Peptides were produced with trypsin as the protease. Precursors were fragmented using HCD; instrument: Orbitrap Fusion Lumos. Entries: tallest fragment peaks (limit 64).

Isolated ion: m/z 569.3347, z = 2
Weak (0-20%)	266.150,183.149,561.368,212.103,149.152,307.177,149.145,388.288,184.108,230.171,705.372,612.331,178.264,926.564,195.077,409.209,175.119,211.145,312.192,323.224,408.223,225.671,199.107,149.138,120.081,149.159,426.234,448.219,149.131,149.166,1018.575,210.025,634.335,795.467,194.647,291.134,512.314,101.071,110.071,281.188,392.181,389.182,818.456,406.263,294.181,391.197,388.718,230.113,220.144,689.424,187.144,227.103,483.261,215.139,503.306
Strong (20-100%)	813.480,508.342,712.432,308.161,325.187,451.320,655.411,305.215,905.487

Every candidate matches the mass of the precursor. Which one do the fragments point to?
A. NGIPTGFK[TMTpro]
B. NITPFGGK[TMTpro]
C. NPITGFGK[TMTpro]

C
Count of matched b and y ions: 4 for A, 5 for B and 11 for C.

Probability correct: 99%
Matched peaks:
mz,ion
813.480,y5
508.342,y2
712.432,y4
308.161,b3-NH3
325.187,b3
451.320,y1
655.411,y3
305.215,cleaved tag
183.149,internal PI-CO
212.103,b2
307.177,b3-H2O
184.108,a2
926.564,y6
195.077,b2-NH3
409.209,b4-NH3
211.145,internal PI
312.192,internal PIT
408.223,b4-H2O
120.081,imm(F)
426.234,b4
795.467,y5-H2O
512.314,y7²⁺
294.181,internal PIT-H2O
187.144,internal IT-CO
483.261,b5
215.139,internal IT
503.306,y7-H2O²⁺